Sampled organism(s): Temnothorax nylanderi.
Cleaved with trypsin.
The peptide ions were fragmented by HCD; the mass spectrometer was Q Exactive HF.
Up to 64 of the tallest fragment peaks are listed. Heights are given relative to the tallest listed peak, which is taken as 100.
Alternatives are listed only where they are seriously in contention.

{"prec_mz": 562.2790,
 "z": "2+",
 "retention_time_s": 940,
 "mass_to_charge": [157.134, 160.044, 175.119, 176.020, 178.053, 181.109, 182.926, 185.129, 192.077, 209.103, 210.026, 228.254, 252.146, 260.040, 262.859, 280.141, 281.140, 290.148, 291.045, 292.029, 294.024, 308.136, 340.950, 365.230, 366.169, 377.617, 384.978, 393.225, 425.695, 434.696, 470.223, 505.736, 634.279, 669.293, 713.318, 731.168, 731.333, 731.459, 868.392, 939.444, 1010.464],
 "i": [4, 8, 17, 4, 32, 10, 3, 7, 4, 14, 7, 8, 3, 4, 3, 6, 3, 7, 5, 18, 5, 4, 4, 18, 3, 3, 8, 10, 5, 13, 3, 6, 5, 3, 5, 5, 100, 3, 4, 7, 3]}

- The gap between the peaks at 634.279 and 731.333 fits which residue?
  Here the gap is 97.054, a match for proline (P) with its residue mass of 97.053.

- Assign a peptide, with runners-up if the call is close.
  IAAHPSQEDR
Confidence: very high

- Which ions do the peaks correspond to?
  731.333 y6 | 365.230 a4 | 175.119 y1 | 209.103 int AH | 434.696 y7^2 | 181.109 int AH-28 | 393.225 b4 | 185.129 b2 | 290.148 y2 | 280.141 int AAH | 505.736 y9^2 | 425.695 y7-18^2 | 634.279 y5 | 713.318 y6-18 | 868.392 y7 | 157.134 a2 | 1010.464 y9 | 366.169 y6^2 | 470.223 y8^2